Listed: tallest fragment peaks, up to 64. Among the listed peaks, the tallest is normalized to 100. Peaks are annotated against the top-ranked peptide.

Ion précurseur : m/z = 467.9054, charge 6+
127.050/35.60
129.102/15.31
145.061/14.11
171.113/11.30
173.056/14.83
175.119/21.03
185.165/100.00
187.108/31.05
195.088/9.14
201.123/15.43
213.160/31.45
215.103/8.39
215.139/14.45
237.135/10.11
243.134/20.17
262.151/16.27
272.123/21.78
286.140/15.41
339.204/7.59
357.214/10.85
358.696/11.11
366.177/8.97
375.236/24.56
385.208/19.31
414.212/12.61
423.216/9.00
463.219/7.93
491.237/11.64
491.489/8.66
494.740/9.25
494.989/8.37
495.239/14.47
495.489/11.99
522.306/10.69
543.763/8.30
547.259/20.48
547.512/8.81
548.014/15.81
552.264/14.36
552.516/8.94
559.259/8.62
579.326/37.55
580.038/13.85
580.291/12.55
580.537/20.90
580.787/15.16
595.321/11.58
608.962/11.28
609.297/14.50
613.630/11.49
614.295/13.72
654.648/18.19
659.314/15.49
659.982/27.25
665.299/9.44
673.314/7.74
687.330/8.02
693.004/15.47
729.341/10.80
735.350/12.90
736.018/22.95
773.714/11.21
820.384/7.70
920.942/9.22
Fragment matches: -
ID: unknown
Precursor neutral mass: 2801.389 Da

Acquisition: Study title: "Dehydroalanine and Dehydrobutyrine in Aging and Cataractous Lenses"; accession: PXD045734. Sample species: Homo sapiens. Conditions of this sample: material: lens fiber cells; extract: urea-insoluble fraction; lens region: cortex. Protease used: trypsin. Tandem mass spectra were obtained on Q Exactive by means of HCD fragmentation.